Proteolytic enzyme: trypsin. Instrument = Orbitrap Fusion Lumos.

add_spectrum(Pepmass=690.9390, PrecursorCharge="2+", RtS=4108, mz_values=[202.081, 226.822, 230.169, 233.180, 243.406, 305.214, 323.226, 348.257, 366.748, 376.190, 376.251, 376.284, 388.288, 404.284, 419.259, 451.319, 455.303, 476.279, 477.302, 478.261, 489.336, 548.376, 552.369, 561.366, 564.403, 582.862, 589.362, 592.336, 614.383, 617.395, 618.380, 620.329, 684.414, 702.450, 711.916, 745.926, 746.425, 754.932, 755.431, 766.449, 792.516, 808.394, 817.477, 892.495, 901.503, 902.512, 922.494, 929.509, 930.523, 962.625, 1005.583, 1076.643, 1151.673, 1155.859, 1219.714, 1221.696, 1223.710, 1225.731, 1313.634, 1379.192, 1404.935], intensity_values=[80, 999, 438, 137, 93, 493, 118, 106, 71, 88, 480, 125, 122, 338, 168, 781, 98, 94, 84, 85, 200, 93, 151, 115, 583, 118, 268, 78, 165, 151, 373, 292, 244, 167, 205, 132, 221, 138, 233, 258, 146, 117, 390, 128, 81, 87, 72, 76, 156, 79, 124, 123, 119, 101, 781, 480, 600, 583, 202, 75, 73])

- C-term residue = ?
  K = lysine.

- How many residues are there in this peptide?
  Length: 7 residues.

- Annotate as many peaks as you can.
  451.319	y1
564.403	y2
305.214	cleaved tag
817.477	b5
589.362	b3
419.259	b1
702.450	b4
792.516	y4
561.366	a3
476.279	b2
962.625	y6

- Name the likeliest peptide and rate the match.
  (tmtpro)-NGIIDLK(tmtpro) - probable

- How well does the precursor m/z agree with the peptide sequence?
  The m/z should be 690.9389 in theory, so the error is +0.1 ppm.

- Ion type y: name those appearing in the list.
  y1, y2, y4 and y6.

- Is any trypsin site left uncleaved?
  None present.

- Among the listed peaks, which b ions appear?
  b1, b2, b3, b4 and b5.